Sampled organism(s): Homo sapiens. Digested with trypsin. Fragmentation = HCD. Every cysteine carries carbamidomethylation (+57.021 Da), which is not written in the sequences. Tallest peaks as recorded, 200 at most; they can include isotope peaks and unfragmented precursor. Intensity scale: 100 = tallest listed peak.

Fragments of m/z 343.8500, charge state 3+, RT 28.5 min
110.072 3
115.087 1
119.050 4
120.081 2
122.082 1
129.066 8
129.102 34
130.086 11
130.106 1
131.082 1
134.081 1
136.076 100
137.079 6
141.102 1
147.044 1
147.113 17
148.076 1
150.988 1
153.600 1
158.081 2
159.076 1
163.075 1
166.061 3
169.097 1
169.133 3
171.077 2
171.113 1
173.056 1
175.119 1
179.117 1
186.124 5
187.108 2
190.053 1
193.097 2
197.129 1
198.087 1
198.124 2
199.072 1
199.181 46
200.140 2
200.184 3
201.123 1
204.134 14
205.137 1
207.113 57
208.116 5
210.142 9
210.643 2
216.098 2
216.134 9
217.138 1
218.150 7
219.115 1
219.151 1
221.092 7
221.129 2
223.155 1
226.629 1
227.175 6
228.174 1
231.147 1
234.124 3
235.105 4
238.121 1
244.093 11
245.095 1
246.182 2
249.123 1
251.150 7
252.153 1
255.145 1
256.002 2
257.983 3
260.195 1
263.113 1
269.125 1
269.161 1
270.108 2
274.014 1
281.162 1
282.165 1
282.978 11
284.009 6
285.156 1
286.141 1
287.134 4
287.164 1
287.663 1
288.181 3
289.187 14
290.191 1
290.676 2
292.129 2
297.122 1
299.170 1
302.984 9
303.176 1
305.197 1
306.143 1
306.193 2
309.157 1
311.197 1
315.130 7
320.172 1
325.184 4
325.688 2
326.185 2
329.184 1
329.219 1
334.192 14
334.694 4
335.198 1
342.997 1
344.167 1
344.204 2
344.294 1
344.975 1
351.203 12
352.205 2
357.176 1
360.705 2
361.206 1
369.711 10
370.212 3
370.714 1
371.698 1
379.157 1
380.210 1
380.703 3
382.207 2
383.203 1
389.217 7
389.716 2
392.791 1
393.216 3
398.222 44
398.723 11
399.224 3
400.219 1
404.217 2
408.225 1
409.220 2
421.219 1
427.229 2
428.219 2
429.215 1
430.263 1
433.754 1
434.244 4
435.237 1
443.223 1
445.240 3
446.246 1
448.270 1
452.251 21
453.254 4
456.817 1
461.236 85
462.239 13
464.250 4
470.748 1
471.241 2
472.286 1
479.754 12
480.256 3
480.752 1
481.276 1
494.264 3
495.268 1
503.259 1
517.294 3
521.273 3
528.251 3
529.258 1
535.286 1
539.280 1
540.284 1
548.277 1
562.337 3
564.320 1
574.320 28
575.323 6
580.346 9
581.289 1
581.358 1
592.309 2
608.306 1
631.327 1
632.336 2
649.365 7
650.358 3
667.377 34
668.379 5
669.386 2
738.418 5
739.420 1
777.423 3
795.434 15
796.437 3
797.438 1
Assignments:
- 147.113: y1
- 204.134: y2
- 351.203: y3
- 452.251: y4
- 226.629: y4(2+)
- 580.346: y5
- 290.676: y5(2+)
- 667.377: y6
- 334.192: y6(2+)
- 738.418: y7
- 369.711: y7(2+)
- 795.434: y8
- 398.222: y8(2+)
- 479.754: y9(2+)
- 320.172: y9(3+)
- 235.105: b2
- 292.129: b3
- 129.102: y1-H2O
- 130.086: y1-NH3
- 186.124: y2-H2O
- 187.108: y2-NH3
- 434.244: y4-H2O
- 562.337: y5-H2O
- 282.165: y5-NH3(2+)
- 649.365: y6-H2O
- 325.184: y6-H2O(2+)
- 360.705: y7-H2O(2+)
- 777.423: y8-H2O
- 389.217: y8-H2O(2+)
- 470.748: y9-H2O(2+)
- 471.241: y9-NH3(2+)
- 207.113: a2
- 129.066: internal-GA
- 131.082: internal-AS-CO
- 159.076: internal-AS
- 193.097: internal-YG-CO
- 198.087: internal-GAS-H2O
- 198.124: internal-SK-H2O
- 216.098: internal-GAS
- 216.134: internal-SK
- 221.092: internal-YG
- 221.129: internal-TF-CO
- 249.123: internal-TF
- 306.143: internal-TFG
- 464.250: internal-SKTF
- 120.081: immonium F
- 136.076: immonium Y
- 130.106: y1-H2O+i
- 137.079: immonium Y+i
- 205.137: y2+i
- 208.116: a2+i
- 217.138: internal-SK+i
- 325.688: y6-H2O(2+)+i
- 334.694: y6(2+)+i
- 335.198: y6(2+)+2i
- 352.205: y3+i
- 361.206: y7-H2O(2+)+i
- 370.212: y7(2+)+i
- 370.714: y7(2+)+2i
- 389.716: y8-H2O(2+)+i
- 398.723: y8(2+)+i
- 399.224: y8(2+)+2i
- 453.254: y4+i
- 480.256: y9(2+)+i
- 668.379: y6+i
- 669.386: y6+2i
- 739.420: y7+i
- 796.437: y8+i
- 797.438: y8+2i
Hits:
#1 AYGASKTFGK - confident
Mods: none
Error: -0.9 ppm
Intensity explained: 58%
Bond coverage: 9 of 9
Precursor neutral mass: 1028.528 Da